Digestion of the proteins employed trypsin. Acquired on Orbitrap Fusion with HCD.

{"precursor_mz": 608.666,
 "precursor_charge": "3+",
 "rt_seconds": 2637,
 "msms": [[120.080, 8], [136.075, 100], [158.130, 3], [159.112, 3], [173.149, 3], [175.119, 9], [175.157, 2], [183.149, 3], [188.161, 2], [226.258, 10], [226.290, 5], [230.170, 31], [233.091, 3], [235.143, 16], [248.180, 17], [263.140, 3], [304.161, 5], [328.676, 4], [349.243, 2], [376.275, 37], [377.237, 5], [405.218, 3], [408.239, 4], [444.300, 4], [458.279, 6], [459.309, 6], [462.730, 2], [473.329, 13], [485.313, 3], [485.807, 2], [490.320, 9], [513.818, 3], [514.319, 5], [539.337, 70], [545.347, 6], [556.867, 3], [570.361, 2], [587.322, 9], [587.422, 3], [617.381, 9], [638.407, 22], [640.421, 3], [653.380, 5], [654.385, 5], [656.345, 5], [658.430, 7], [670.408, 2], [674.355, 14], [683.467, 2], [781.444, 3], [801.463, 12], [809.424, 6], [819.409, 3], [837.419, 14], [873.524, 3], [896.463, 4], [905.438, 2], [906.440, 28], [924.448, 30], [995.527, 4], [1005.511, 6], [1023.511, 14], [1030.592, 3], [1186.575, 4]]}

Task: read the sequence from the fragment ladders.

For the precursor at m/z 608.666 in charge state 3+, the neutral mass is 1822.976 Da.

The y series is read from the C-terminus and starts from water plus a proton (19.018):
y1 376.275: +357.257 = K(+229.16)
y2 539.337: +163.062 = Y
y3 638.407: +99.070 = V
y4 801.463: +163.056 = Y
Last y ion to whole peptide (MH+): 1022.52 = a gap (residues unknown)

b ions, from the N-terminus, starting at a proton (1.007):
b? 458.279: +457.272 = possibly D + L/I, or E + V, or M + P, after taking off the terminal +229.16 (order not shown)
b? 587.322: +129.043 = E
b? 674.355: +87.033 = S
b? 837.419: +163.064 = Y
b? 924.448: +87.029 = S
b? 1023.511: +99.063 = V
b? 1186.575: +163.064 = Y
End of the b ladder to MH+ - H2O: 619.40 = a gap (residues unknown)

These singly charged ions give only part of the sequence: <gap 457.272>ESYSVYVYK[TMT6plex].

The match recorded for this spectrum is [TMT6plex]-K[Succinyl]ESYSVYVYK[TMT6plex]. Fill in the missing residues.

The gap of 457.272 is [TMT6plex]-K[Succinyl], calculated 457.274.
Total: 1822.976 Da calculated, 1822.976 Da from the precursor.

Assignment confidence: fairly high, 90%
Fragment annotation: 136.075 [immonium Y] | 539.337 [y2] | 376.275 [y1] | 230.170 [whole tag] | 924.448 [b5] | 906.440 [b5-H2O] | 638.407 [y3] | 235.143 [internal-VY-CO] | 674.355 [b3] | 837.419 [b4] | 1023.511 [b6] | 801.463 [y4] | 587.322 [b2] | 1005.511 [b6-H2O] | 809.424 [a4] | 458.279 [b1] | 656.345 [b3-H2O] | 995.527 [a6] | 1186.575 [b7] | 328.676 [b3-H2O++] | 263.140 [internal-VY] | 819.409 [b4-H2O] | 462.730 [b5++]